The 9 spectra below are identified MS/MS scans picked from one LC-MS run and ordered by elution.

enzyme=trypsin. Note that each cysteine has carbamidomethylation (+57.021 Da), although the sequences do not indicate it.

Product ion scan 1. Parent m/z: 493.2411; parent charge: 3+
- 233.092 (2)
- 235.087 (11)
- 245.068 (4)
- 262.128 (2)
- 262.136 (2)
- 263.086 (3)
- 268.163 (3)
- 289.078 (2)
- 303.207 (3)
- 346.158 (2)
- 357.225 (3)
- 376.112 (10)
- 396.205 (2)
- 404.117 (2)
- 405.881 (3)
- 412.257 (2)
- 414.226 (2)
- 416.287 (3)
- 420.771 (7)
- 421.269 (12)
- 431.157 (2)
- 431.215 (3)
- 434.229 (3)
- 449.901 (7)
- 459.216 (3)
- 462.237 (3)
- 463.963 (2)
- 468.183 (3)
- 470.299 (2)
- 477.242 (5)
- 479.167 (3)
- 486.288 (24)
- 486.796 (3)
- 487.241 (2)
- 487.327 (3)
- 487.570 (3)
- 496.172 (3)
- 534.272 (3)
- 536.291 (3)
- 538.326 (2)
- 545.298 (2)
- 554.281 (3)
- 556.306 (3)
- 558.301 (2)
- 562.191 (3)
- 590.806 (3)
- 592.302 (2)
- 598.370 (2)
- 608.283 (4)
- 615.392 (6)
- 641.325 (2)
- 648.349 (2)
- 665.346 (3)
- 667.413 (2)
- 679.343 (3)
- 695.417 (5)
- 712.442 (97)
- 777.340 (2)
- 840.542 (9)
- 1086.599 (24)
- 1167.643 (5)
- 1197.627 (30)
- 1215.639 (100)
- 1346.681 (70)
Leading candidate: MMEDMKPQALKR, very strong, 99%
Peaks accounted for:
y2 303.21
y4 487.33
y5 615.39
y6 712.44
y7 840.54
y7^2 420.77
y8^2 486.29
y9 1086.60
y10 1215.64
y11 1346.68
b2 263.09
y4-17 470.30
y5-17 598.37
y6-17 695.42
y7-17^2 412.26
y10-18 1197.63
a2 235.09
prec-18^3 487.24
prec-17^3 487.57
int MED 376.11

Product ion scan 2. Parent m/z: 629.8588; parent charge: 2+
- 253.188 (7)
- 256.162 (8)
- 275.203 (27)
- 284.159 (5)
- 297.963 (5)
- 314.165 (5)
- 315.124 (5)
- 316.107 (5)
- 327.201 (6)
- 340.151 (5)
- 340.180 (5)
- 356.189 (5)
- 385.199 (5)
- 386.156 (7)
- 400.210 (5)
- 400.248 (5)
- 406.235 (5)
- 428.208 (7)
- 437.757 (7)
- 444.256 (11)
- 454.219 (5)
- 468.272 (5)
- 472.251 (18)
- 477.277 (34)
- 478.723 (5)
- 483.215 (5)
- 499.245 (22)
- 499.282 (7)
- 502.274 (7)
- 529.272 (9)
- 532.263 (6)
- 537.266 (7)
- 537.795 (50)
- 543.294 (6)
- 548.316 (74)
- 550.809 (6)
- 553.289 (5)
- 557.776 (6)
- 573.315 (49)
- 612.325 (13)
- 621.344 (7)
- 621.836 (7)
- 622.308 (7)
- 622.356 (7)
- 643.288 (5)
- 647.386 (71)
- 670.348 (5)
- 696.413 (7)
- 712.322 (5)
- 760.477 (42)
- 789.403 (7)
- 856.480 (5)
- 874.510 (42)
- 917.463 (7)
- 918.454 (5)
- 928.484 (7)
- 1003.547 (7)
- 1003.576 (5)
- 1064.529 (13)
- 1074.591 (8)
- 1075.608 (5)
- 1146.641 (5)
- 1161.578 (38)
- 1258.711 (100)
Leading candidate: LAAENLVAAMKK, very strong, 99%
Peaks accounted for:
y2 275.20
y3 406.24
y4 477.28
y5 548.32
y6 647.39
y7 760.48
y8 874.51
y8^2 437.76
y9 1003.55
y9^2 502.27
y10 1074.59
y10^2 537.80
y11^2 573.32
b3 256.16
b4 385.20
b5 499.25
b6 612.33
y10-17^2 529.27
prec-17^2 621.34
int AEN 315.12
int NLV 327.20
int AENL 428.21

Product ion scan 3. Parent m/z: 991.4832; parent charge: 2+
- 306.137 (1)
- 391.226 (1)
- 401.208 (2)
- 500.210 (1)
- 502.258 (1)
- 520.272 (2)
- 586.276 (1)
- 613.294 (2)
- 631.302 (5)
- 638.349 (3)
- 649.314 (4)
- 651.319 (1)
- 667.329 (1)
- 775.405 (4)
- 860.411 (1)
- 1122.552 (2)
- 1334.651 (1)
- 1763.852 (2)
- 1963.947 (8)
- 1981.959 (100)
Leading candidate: FASLTEPNPSYHGVSFTK, strong, 90%
Peaks accounted for:
y6 638.35
y7 775.41
y10 1122.55
y12^2 667.33
y16 1763.85
b5 520.27
b6 649.31
b8 860.41
b5-18 502.26
b6-18 631.30
prec 1981.96

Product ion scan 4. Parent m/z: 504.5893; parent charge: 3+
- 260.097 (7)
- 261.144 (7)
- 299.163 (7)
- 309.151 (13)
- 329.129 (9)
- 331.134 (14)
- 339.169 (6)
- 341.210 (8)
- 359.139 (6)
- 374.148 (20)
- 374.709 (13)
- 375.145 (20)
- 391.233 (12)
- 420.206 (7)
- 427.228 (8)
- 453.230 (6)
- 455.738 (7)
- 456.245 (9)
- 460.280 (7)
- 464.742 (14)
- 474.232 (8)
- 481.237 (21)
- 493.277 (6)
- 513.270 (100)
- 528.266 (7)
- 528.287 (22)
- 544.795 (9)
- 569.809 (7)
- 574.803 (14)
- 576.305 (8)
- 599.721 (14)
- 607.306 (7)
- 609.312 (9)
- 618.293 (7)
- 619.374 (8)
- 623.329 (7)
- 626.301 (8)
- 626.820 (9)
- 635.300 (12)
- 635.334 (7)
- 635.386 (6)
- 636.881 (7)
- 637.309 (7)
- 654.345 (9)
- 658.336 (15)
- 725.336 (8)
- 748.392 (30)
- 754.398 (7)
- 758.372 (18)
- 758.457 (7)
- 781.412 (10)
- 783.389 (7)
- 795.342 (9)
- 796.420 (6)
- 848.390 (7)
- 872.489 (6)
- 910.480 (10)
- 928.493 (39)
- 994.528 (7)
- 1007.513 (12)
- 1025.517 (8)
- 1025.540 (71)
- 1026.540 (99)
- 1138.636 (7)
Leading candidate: GMANLPGTIEHLMK, strong, 90%
Peaks accounted for:
y3 391.23
y4 528.29
y8 928.49
y8^2 464.74
y9 1025.54
y9^2 513.27
y10 1138.64
y10^2 569.81
b4 374.15
y7-18^2 427.23
y8-18 910.48
y8-18^2 455.74
y8-17^2 456.25
y9-18 1007.51
b8-17 725.34
b12-17^2 609.31
int TIEH 481.24

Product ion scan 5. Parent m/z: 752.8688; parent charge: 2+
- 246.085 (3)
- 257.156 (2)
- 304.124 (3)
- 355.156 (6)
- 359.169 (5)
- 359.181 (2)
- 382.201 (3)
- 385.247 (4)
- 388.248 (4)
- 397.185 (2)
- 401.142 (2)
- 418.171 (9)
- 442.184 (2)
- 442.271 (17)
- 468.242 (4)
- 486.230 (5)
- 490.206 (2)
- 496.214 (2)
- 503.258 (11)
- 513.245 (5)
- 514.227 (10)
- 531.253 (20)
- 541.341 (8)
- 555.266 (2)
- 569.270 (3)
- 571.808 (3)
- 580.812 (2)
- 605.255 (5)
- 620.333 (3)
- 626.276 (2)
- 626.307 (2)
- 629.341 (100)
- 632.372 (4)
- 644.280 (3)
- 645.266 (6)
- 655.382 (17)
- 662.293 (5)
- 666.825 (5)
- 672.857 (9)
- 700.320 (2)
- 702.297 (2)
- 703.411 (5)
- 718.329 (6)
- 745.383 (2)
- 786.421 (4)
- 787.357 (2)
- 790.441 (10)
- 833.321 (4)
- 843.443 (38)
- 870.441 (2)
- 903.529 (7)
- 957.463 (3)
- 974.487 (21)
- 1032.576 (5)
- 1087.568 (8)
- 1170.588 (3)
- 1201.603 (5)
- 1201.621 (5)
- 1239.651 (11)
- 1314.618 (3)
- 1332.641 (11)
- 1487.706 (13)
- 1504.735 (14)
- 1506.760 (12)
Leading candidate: TAMNLMGMNVGPLR, very strong, 99%
Peaks accounted for:
y3 385.25
y4 442.27
y5 541.34
y6 655.38
y7 786.42
y8 843.44
y9 974.49
y10 1087.57
y11 1201.60
y12 1332.64
y12^2 666.83
b4 418.17
b5 531.25
b6 662.29
y9-17 957.46
b4-17 401.14
b5-18 513.25
b5-17 514.23
b6-18 644.28
b6-17 645.27
b7-17 702.30
b8-17 833.32
a5 503.26
prec 1504.74
int MNL 359.17
int MNLM 490.21

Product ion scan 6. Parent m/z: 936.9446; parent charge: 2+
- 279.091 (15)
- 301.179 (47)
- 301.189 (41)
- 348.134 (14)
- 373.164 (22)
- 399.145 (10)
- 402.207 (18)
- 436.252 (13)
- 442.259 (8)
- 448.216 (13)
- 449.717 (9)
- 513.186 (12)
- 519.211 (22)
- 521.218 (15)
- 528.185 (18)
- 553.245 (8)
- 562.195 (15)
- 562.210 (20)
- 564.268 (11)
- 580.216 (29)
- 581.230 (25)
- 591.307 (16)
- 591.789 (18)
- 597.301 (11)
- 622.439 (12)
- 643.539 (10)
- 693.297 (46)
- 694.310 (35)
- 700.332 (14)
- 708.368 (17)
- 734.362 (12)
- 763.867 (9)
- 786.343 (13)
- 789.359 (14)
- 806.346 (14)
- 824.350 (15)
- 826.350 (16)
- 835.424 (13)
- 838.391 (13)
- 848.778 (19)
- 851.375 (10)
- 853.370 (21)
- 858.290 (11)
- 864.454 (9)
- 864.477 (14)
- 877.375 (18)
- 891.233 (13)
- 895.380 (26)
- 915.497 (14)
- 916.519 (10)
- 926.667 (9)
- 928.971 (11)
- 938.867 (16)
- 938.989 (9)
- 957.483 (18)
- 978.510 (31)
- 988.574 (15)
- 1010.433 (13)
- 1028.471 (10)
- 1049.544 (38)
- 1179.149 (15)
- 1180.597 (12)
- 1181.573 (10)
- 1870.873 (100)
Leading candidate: EATDYLMANGVIFM[Oxidation]PGK, very strong, 99%
Peaks accounted for:
y3 301.19
y4 448.22
y6 708.37
y8 864.45
y9 978.51
y10 1049.54
y11 1180.60
b5 580.22
b6 693.30
b7 824.35
b8 895.38
b4-18 399.15
b5-18 562.21
b7-18 806.35
b8-18 877.38

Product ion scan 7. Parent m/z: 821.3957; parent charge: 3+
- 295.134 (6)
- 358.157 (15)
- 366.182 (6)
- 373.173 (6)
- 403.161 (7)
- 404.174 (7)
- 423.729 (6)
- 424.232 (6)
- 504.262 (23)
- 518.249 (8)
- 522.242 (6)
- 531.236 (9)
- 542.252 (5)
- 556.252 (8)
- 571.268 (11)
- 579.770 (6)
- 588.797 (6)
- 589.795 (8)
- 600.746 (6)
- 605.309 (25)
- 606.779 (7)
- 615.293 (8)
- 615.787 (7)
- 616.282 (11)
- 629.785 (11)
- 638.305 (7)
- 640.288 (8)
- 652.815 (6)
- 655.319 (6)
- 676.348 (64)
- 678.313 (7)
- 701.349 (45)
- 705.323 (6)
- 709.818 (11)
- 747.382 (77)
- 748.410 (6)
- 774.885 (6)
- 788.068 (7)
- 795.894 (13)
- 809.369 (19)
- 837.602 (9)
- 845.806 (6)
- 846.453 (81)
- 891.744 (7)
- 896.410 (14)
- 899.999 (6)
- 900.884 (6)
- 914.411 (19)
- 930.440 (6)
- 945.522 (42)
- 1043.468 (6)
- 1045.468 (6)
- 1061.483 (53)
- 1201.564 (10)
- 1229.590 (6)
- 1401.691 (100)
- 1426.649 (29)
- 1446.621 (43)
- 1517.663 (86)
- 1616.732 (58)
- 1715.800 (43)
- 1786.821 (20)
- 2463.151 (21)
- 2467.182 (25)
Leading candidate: EFGAIHCVFPAGCAVVAATEVEK, very strong, 99%
Peaks accounted for:
y4 504.26
y5 605.31
y6 676.35
y7 747.38
y8 846.45
y8^2 423.73
y9 945.52
y11^2 588.80
y13^2 652.82
y14 1401.69
y14^2 701.35
y15^2 774.89
b5 518.25
b6 655.32
b8 914.41
b9 1061.48
b9^2 531.24
b10^2 579.77
b11 1229.59
b11^2 615.29
b13 1446.62
b14 1517.66
b15 1616.73
b16 1715.80
b17 1786.82
b8-18 896.41
b9-18 1043.47
b9-18^2 522.24
int EVE 358.16
int PAGCAV 556.25
y8^2+i 424.23

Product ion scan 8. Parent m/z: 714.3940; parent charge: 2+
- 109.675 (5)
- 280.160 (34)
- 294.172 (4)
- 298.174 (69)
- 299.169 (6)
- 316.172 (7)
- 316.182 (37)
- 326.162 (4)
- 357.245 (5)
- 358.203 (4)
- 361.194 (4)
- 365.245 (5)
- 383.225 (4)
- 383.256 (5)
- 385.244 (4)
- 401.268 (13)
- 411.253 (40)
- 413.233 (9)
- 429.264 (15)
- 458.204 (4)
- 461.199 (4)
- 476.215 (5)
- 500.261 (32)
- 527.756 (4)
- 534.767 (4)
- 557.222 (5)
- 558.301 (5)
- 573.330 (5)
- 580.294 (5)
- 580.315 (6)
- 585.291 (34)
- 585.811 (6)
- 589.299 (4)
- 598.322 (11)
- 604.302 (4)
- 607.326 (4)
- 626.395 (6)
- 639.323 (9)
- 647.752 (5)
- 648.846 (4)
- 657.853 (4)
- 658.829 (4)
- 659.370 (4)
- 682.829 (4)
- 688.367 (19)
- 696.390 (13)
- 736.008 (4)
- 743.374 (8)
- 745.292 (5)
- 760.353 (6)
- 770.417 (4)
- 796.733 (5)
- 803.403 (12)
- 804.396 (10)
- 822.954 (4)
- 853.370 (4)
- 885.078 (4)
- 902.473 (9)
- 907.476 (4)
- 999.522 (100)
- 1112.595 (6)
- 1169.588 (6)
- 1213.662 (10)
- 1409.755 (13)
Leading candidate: ITTLPVDVVEWR, very strong, 99%
Peaks accounted for:
y2 361.19
y4 589.30
y5 688.37
y6 803.40
y7 902.47
y8 999.52
y8^2 500.26
y9 1112.60
y10 1213.66
y10^2 607.33
y11^2 657.85
b3 316.18
b4 429.26
y10-18^2 598.32
y11-18^2 648.85
b3-18 298.17
b4-18 411.25
a4 401.27
int TTLP 413.23
int PVDVVE 639.32

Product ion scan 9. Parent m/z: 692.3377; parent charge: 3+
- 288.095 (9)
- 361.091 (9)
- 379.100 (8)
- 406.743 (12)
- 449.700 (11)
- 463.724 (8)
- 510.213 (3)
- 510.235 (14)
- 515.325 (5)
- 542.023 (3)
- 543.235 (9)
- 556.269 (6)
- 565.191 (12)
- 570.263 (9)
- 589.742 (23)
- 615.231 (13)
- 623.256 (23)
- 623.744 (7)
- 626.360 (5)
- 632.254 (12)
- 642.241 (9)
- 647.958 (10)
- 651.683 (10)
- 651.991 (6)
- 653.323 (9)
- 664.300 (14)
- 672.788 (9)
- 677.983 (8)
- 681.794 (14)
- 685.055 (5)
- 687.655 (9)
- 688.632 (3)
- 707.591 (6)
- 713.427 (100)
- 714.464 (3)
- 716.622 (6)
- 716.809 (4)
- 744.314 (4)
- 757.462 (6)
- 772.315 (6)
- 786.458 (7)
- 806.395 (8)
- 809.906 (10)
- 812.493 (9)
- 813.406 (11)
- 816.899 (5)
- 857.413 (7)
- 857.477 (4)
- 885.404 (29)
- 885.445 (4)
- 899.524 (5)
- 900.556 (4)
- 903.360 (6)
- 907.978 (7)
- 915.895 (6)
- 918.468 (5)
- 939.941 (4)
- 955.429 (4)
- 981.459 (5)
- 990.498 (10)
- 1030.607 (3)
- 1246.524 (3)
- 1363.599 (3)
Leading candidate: DFHGISDICMSVPTLLNR, strong, 90%
Peaks accounted for:
y4 515.33
y6 713.43
y7 812.49
y7^2 406.74
y8 899.52
y14^2 809.91
b5 570.26
b7 772.32
b8 885.40
b11^2 632.25
b12^2 681.79
b11-18^2 623.26
b12-18^2 672.79
a8 857.41